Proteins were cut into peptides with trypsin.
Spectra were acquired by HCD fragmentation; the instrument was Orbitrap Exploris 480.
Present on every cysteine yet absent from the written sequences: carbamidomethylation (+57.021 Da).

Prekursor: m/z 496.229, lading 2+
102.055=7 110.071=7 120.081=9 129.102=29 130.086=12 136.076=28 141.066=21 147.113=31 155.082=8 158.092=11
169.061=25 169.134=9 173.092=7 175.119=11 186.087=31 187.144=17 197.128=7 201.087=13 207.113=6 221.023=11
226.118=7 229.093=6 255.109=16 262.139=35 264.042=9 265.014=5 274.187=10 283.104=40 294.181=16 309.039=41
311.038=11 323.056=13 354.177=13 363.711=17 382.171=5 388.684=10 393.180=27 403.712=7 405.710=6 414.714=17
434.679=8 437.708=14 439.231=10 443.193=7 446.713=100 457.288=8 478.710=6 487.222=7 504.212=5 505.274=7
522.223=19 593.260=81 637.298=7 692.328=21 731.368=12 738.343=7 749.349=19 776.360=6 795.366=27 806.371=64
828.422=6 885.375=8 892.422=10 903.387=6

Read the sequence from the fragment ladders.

The precursor sits at m/z 496.229 with charge 2+, so the neutral mass is 990.443 Da.

y-ion ladder, read starting at the C-terminus, from H2O plus a proton (19.018):
y1 147.113: +128.095 = K
y2 262.139: +115.026 = D
y3 393.180: +131.041 = M
y4 522.223: +129.043 = E
y5 593.260: +71.037 = A
y6 692.328: +99.068 = V
y7 749.349: +57.021 = G
y8 806.371: +57.022 = G
Spacing between the final y ion and MH+: 185.08 = a gap, perhaps A + N, or G + Q

What the steps support is <185.08>GGVAEMDK; they leave the rest open.

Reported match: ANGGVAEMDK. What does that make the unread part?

The gap of 185.08 is AN, calculated 185.080.
Whole peptide: calculated 990.444 Da, measured 990.443.

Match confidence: confident
Identified fragments: 102.055 immonium E, 129.102 y1-H2O, 130.086 y1-NH3, 147.113 y1, 158.092 a2, 169.061 b2-NH3, 173.092 internal-AE-CO, 186.087 b2, 201.087 internal-AE, 229.093 internal-NGG, 262.139 y2, 283.104 b4-NH3, 382.171 b5-NH3, 393.180 y3, 487.222 prec-H2O++, 504.212 y4-H2O, 522.223 y4, 593.260 y5, 692.328 y6, 749.349 y7, 806.371 y8, 903.387 y9-NH3
Likely also present: VPGTSM[Oxidation]EVR (2+), giving 175.119 y1, 197.128 b2, 274.187 y2, 637.298 y5, 738.343 y6, 795.366 y7, 892.422 y8